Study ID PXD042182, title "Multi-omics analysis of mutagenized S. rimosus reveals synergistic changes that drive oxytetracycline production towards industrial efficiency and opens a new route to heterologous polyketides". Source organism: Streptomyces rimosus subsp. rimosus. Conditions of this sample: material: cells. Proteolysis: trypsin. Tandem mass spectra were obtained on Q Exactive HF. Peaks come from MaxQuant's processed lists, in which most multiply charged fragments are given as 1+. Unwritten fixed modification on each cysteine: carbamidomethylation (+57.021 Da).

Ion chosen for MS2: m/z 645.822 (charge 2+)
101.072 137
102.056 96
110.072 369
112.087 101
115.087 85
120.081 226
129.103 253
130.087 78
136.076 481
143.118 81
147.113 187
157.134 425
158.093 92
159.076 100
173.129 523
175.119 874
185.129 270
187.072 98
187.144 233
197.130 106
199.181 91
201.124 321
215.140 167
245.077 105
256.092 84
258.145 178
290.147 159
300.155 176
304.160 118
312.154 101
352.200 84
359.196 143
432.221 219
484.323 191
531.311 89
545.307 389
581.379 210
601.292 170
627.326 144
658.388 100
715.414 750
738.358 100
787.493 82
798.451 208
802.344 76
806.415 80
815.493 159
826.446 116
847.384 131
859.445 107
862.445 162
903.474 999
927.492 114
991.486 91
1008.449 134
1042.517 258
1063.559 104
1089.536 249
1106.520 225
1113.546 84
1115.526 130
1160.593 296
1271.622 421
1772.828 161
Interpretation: LADEM[Oxidation]GLLQER
ID confidence: confident, 99%
Molecular formula: C53H91N15O20S
Calculated monoisotopic mass: 1289.6286 Da
Explained intensity: 36%
Bonds covered: 9 of 10
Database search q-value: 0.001
Protein's organism: Streptomyces rimosus
Observed mass: 1289.629 Da
Identified fragments:
101.072 137 Imm-Q
102.056 96 Imm-E
110.072 369 unknown
112.087 101 Imm-R-NH3
115.087 85 unknown
120.081 226 unknown
129.103 253 unknown
130.087 78 unknown
136.076 481 unknown
143.118 81 unknown
147.113 187 unknown
157.134 425 a2
158.093 92 y1-NH3
159.076 100 unknown
173.129 523 unknown
175.119 874 y1
185.129 270 b2
187.072 98 unknown
187.144 233 unknown
197.130 106 unknown
199.181 91 unknown
201.124 321 unknown
215.140 167 unknown
245.077 105 unknown
256.092 84 unknown
258.145 178 unknown
290.147 159 unknown
300.155 176 b3
304.160 118 y2
312.154 101 unknown
352.200 84 unknown
359.196 143 unknown
432.221 219 y3
484.323 191 unknown
531.311 89 unknown
545.307 389 y4
581.379 210 unknown
601.292 170 unknown
627.326 144 unknown
658.388 100 y5
715.414 750 y6
738.358 100 unknown
787.493 82 unknown
798.451 208 y7-CH4SO
802.344 76 unknown
806.415 80 unknown
815.493 159 unknown
826.446 116 unknown
847.384 131 unknown
859.445 107 unknown
862.445 162 y7
903.474 999 unknown
927.492 114 y8-CH4SO
991.486 91 y8
1008.449 134 unknown
1042.517 258 y9-CH4SO
1063.559 104 unknown
1089.536 249 unknown
1106.520 225 y9
1113.546 84 unknown
1115.526 130 unknown
1160.593 296 unknown
1271.622 421 unknown
1772.828 161 unknown